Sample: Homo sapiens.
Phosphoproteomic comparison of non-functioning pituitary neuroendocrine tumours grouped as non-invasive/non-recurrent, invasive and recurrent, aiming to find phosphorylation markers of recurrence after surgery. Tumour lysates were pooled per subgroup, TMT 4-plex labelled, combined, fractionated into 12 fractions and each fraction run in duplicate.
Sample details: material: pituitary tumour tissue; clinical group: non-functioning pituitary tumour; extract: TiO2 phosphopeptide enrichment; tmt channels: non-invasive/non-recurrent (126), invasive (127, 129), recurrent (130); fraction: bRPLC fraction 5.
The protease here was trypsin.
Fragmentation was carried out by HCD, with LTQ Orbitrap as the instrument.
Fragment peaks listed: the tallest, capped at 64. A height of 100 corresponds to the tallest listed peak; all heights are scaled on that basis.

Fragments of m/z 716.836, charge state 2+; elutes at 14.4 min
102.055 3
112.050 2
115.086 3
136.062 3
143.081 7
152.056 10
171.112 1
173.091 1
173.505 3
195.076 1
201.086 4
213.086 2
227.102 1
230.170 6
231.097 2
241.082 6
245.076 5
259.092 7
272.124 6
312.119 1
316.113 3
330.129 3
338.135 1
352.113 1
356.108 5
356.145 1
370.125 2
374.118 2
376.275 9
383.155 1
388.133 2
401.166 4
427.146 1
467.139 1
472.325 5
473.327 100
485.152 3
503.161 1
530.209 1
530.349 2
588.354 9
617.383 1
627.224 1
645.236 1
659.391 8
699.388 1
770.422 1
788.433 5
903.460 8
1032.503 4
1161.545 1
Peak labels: y1 +K(+229.16) = 376.275, y2 +P = 473.327, y3 +D = 588.354, y4 +A = 659.391, y5 +E = 788.433, y6 +D = 903.460, y7 +E = 1032.503, y8 +E = 1161.545, b2 +AA = 143.081, b3 +E = 272.124, b4 +E = 401.166, b5 +E = 530.209, b6 +D = 645.236, y5-H2O = 770.422, b4-H2O = 383.155, b6-H2O = 627.224, a2 = 115.086, internal AE-CO = 173.091, internal AE = 201.086, internal DP = 213.086, internal EE-CO = 231.097, internal EE-H2O = 241.082, internal ED = 245.076, internal EE = 259.092, internal AEE-H2O = 312.119, internal DEA = 316.113, internal AEE = 330.129, internal EED-H2O = 356.108, internal EEE-H2O = 370.125, internal EED = 374.118, internal EEE = 388.133, internal EEED = 503.161, immonium E = 102.055, tag ion = 230.170
First choice: AAEEEDEADPK(+229.16) [99%]
PTMs: a TMT 6/10/11-plex tag on K11
Chemical formula: C56[13C]4H94N13[15N]O26
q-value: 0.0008
Source protein: Parathymosin (PTMS, P20962)
Position in protein: 82-92
Stretches of unproven order: none